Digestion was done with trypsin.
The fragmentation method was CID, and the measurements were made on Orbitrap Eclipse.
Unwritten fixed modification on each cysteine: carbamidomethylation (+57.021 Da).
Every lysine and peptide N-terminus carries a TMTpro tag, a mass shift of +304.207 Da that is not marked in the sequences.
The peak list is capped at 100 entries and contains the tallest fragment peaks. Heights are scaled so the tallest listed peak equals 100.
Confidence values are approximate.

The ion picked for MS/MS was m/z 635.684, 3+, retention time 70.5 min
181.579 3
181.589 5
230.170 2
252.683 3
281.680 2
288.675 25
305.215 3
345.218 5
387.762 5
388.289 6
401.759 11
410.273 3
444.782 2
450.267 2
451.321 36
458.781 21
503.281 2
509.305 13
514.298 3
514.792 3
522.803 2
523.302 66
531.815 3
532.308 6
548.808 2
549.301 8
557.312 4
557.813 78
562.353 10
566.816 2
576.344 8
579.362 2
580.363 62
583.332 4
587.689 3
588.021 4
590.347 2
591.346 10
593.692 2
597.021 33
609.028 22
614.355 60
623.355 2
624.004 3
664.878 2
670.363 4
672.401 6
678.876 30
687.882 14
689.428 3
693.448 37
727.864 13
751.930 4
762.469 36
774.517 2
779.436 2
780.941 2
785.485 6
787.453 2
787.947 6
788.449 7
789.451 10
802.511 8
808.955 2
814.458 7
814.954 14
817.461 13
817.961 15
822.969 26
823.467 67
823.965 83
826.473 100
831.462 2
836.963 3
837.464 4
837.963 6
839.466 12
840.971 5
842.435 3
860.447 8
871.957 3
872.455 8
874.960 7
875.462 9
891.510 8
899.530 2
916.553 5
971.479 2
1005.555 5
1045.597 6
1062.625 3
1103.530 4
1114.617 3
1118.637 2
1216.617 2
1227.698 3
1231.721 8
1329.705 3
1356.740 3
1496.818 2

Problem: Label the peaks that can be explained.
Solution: 557.81 -> b7-98(2+), 523.30 -> b6(2+), 580.36 -> y2, 614.36 -> b8-98(2+), 693.45 -> y3, 451.32 -> y1, 762.47 -> y4-98, 678.88 -> b9-98(2+), 288.68 -> b2(2+), 458.78 -> b5(2+), 727.86 -> b9(2+), 401.76 -> b4(2+), 562.35 -> y2-18, 1231.72 -> y8-98, 891.51 -> y5-98, 860.45 -> y4, 576.34 -> b2, 802.51 -> b4, 785.49 -> b4-17, 1045.60 -> b6, 672.40 -> b3-17, 916.55 -> b5, 1005.56 -> y6-98, 345.22 -> b3(2+), 1103.53 -> y6, 514.30 -> b6-18(2+), 842.44 -> y4-18, 514.79 -> b6-17(2+), 1329.71 -> y8, 1114.62 -> b7-98, 1356.74 -> b9-98, 1227.70 -> b8-98, 689.43 -> b3, 305.22 -> intact tag, 899.53 -> b5-17, 503.28 -> y6-98(2+), 971.48 -> y5-18, 281.68 -> y2-18(2+), 1118.64 -> y7-98, 450.27 -> b5-17(2+), 1216.62 -> y7, 774.52 -> a4

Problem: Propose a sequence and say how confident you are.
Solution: {"RDIINES[Phospho]IEK": "99%"}

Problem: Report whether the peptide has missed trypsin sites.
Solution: Yes: after R1 (1 in all).

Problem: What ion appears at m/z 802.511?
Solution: m/z: 802.511 | Ion: b4 | Description: the first 4 residues (RDII), charge 1+

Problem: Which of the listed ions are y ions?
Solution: y1, y2, y3, y4, y6, y7 and y8.